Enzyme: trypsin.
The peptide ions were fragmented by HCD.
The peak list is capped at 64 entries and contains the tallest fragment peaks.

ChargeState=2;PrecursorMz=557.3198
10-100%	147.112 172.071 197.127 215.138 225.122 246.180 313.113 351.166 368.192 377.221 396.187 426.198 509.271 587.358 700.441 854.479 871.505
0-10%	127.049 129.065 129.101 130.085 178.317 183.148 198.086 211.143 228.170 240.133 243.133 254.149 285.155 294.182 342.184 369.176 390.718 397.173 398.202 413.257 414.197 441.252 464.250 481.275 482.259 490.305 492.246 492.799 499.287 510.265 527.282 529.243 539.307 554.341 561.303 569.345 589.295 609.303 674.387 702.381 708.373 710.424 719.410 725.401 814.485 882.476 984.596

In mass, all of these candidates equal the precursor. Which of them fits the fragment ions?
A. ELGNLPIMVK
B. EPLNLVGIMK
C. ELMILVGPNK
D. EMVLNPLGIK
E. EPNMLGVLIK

The answer is A. Matched b and y ion counts: 14 for A, 3 for B, 5 for C, 3 for D and 3 for E.

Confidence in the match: 99%
Identified fragments: {"y1-H2O": 129.10, "y1-NH3": 130.09, "y1": 147.11, "int GN": 172.07, "int LP-CO": 183.15, "int LP": 211.14, "a2": 215.14, "b2-H2O": 225.12, "y2-H2O": 228.17, "b2": 243.13, "y2": 246.18, "int LGN": 285.16, "y5++": 294.18, "int PIM": 342.18, "y3": 377.22, "b4-H2O": 396.19, "b4-NH3": 397.17, "b4": 414.20, "int PIMV": 441.25, "y4": 490.31, "y9++": 492.80, "a5": 499.29, "b5-H2O": 509.27, "b5": 527.28, "y5": 587.36, "y6": 700.44, "b7-H2O": 719.41, "y7": 814.49, "y8-NH3": 854.48, "y8": 871.51, "y9": 984.60}